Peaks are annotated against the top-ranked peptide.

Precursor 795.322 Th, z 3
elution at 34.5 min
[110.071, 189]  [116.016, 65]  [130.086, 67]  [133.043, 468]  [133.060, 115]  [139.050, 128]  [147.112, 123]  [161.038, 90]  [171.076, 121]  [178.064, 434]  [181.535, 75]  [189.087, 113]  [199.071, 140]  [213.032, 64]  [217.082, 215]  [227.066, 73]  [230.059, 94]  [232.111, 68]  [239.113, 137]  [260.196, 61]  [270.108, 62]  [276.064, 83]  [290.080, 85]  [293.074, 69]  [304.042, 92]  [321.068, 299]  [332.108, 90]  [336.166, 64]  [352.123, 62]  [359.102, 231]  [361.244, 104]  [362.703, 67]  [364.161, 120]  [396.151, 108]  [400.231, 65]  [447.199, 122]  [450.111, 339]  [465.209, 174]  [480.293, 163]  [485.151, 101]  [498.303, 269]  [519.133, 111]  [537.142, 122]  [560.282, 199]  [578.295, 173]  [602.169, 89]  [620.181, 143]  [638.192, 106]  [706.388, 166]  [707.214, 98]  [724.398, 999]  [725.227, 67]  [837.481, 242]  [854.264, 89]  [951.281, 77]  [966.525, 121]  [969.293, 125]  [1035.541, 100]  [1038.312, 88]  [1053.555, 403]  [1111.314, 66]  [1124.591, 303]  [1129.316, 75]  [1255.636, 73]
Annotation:
y1 +K 147.112
y2 +I 260.196
y3 +T 361.244
y4 +H 498.303
y6 +PE 724.398
y6++ 362.703
y7 +L 837.481
y8 +E 966.525
y9 +S 1053.555
y10 +A 1124.591
y11 +M 1255.636
b2 +C(cam)C(cam) 321.068
b3 +E 450.111
b4 +S 537.142
b5 +T 638.192
b6 +S 725.227
b7 +E 854.264
b8 +D 969.293
b9 +C(cam) 1129.316
y1-NH3 130.086
y4-H2O 480.293
y6-H2O 706.388
y9-H2O 1035.541
b4-H2O 519.133
b5-H2O 620.181
b6-H2O 707.214
b8-H2O 951.281
b9-H2O 1111.314
a1 133.043
a2 293.074
internal ST-H2O 171.076
internal ST 189.087
internal ES-H2O 199.071
internal ES 217.082
internal HT 239.113
internal DC(cam) 276.064
internal C(cam)E 290.080
internal SED 332.108
internal PEH 364.161
internal PEHT 465.209
internal PEHTI 578.295
imm. H 110.071
Plausible peptides:
* C(cam)C(cam)ESTSEDC(cam)MASELPEHTIK	99%
Formula: C93H150N26O39S4; Calculated mass: 2382.9436 Da; Explained intensity: 74%; Backbone bonds with an ion: 17 of 19; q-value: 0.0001; Organism: Mus musculus; Observed mass: 2382.944 Da; Residues the ladder does not order: P15-E16

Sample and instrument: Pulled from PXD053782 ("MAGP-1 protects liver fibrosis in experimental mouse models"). This one is from Mus musculus. Experimental condition: material: liver extracellular matrix scaffold; genotype: wild type (Mfap2+/+ littermate); treatment: carbon tetrachloride (CCl4) injection; time: 8 weeks of CCl4; extract: decellularized insoluble matrix, in-solution digest. Digested with trypsin. The measurements used LTQ Orbitrap Elite as the mass spectrometer and HCD for fragmentation.